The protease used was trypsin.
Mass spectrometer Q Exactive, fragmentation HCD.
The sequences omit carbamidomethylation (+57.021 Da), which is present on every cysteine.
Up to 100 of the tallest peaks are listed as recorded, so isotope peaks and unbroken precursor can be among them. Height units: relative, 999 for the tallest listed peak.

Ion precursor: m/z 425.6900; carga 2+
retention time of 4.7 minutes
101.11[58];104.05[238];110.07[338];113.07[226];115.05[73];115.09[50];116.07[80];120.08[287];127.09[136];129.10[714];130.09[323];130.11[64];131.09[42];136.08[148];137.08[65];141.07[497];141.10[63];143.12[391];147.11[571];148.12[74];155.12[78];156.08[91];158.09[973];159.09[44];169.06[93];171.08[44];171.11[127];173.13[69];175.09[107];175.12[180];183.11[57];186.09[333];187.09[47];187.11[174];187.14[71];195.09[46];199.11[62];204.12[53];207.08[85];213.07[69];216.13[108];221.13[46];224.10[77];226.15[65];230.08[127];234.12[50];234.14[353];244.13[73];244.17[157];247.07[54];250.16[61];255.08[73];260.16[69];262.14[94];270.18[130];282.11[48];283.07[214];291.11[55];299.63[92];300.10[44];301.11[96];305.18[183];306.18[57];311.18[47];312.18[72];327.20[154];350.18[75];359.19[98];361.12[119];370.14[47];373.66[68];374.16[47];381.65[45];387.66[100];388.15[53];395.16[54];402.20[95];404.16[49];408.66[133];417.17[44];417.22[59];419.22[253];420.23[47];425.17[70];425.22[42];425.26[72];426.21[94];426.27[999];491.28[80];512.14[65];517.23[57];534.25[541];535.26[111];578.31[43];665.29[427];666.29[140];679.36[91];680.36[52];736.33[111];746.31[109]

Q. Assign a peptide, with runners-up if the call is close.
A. NAMDNASK
Certainty: 99%

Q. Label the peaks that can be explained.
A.
m/z 101.11: imm. K
m/z 104.05: imm. M
m/z 129.10: y_1-H2O
m/z 130.09: y_1-NH3
m/z 130.11: y_1-H2O isotope
m/z 131.09: y_1-NH3 isotope
m/z 147.11: y_1
m/z 148.12: y_1 isotope
m/z 158.09: a_2
m/z 159.09: a_2 isotope
m/z 169.06: b_2-NH3
m/z 186.09: b_2
m/z 187.09: b_2 isotope
m/z 216.13: y_2-H2O
m/z 234.14: y_2
m/z 300.10: b_3-NH3
m/z 301.11: DNA internal
m/z 305.18: y_3
m/z 306.18: y_3 isotope
m/z 361.12: MDN internal
m/z 402.20: y_4-NH3
m/z 419.22: y_4
m/z 420.23: y_4 isotope
m/z 517.23: y_5-NH3
m/z 534.25: y_5
m/z 535.26: y_5 isotope
m/z 665.29: y_6
m/z 666.29: y_6 isotope
m/z 736.33: y_7

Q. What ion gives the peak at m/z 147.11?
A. Ion: y_1. m/z: 147.11. Corresponds to the last residue (K), charge 1+.

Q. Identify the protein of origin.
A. ATP synthase subunit gamma (DASC09_009520, A0AAV5QFV2, Saccharomycopsis crataegensis), residues 251 to 258.

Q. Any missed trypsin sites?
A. No site was missed.